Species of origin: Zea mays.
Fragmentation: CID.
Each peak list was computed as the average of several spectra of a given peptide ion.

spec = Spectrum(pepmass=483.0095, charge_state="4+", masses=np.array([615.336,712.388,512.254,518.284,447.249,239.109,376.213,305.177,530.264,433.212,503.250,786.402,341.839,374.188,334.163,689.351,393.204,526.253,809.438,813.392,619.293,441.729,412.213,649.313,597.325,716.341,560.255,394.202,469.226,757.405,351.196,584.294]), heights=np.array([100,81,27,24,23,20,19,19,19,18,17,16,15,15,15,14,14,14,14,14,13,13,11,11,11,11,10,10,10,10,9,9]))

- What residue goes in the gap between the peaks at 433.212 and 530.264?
  Here the gap is 97.052, a match for proline (P) with its residue mass of 97.053.

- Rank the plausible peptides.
  #1 HTPPPHMKPPPPPAAATGK, 99%

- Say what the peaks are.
  m/z 305.177: y(3) +TGK
m/z 376.213: y(4) +A
m/z 447.249: y(5) +A
m/z 518.284: y(6) +A
m/z 615.336: y(7) +P
m/z 712.388: y(8) +P
m/z 809.438: y(9) +P
m/z 239.109: b(2) +HT
m/z 433.212: b(4) +PP
m/z 530.264: b(5) +P
m/z 334.163: b(6)(2+) +H
m/z 512.254: b(9)(2+) +MKP
m/z 341.839: b(9)(3+)
m/z 374.188: b(10)(3+) +P
m/z 597.325: y(7)-H2O
m/z 649.313: b(6)-H2O
m/z 503.250: b(9)-H2O(2+)
m/z 393.204: internal TPPP
m/z 412.213: internal PAAAT
m/z 469.226: internal PAAATG
m/z 560.255: internal PPPHM

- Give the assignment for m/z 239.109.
  The peak at m/z 239.109 belongs to b(2), i.e. the first 2 residues (HT), charge 1+.